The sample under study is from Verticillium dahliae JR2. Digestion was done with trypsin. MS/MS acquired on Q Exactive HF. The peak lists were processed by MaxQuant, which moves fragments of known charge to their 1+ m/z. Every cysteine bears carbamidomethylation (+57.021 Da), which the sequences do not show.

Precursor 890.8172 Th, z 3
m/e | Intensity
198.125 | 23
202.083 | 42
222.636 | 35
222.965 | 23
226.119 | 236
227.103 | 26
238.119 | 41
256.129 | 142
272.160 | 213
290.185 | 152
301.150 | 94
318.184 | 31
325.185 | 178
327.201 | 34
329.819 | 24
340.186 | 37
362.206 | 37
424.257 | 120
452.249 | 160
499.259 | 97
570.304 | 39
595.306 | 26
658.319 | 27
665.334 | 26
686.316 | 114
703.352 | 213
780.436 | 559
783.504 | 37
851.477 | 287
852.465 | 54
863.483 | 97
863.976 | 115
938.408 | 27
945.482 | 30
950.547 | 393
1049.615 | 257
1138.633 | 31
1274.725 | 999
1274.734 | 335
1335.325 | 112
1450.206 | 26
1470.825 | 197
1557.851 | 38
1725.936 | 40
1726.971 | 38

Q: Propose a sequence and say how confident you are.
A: SALMSNVIEPASPVPQVVAPLAHAGSK
Probability correct: 99%

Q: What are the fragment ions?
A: [(198.125, "int PQ-CO"), (202.083, "int SN"), (226.119, "int PQ"), (227.103, "int EP"), (238.119, "int PAS-H2O"), (256.129, "int PAS"), (272.160, "b3"), (301.150, "int SNV"), (325.185, "int VPQ"), (327.201, "int NVI"), (340.186, "int IEP"), (362.206, "y4"), (424.257, "int VPQV"), (452.249, "int PASPV"), (499.259, "y5"), (570.304, "y6"), (686.316, "b7-NH3"), (703.352, "b7"), (780.436, "y8"), (851.477, "y9"), (863.483, "y18²⁺"), (945.482, "b9"), (950.547, "y10"), (1049.615, "y11"), (1274.725, "y13"), (1470.825, "y15"), (1557.851, "y16"), (1725.936, "y18")]

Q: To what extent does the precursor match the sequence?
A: The calculated m/z comes out at 890.8143, for an error of +3.3 ppm.

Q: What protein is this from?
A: Velvet-like protein 1 (vel1, I4E2I1), residues 465 to 491 (other genes whose proteins hold it: 2).

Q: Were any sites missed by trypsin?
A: It has none.